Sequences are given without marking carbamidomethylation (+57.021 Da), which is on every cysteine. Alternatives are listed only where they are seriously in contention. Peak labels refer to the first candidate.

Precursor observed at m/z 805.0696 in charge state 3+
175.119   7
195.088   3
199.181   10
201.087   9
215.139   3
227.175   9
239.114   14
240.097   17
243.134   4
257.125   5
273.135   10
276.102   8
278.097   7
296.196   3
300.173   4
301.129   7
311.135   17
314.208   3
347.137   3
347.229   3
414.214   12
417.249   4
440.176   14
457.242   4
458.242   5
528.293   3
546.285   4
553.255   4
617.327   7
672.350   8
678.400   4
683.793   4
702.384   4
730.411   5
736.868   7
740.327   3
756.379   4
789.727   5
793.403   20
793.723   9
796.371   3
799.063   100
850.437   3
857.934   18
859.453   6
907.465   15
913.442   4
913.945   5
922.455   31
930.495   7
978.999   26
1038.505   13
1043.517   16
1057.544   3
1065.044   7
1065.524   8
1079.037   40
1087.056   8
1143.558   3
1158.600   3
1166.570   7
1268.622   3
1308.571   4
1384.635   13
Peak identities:
175.119  y1
201.087  internal AE
215.139  internal EL-CO
239.114  b2-H2O
240.097  b2-NH3
243.134  internal EL
257.125  b2
311.135  b3-NH3
417.249  y3
440.176  b4-NH3
546.285  y4
617.327  y5
672.350  y11^2+
730.411  y6
736.868  y12^2+
799.063  p-H2O^3+
857.934  y14^2+
859.453  y7
913.442  y15-H2O^2+
913.945  y15-NH3^2+
922.455  y15^2+
930.495  y8
978.999  y16^2+
1043.517  y17^2+
1079.037  y18^2+
Peptide: QQAELEELERQEAELAELER
Match probability: 99%
Alternative assignments: none in contention
Modified residues: none; Mass error: +4.2 ppm; Backbone bonds with an ion: 14 of 19; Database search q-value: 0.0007; From protein: Uncharacterized protein (PSYICH_LOCUS8518, A0A9P0GG61); Species: Psylliodes chrysocephalus; Neutral mass: 2412.187 Da; Order taken from the database: E7-L8, R10-E12, L18-E19

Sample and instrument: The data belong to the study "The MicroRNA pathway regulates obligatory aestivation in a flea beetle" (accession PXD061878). This sample is of Psylliodes chrysocephalus origin. Sample details: material: whole body, adult females (pool of 4). Protein digestion was performed with trypsin. Recorded with HCD fragmentation (instrument: Q Exactive).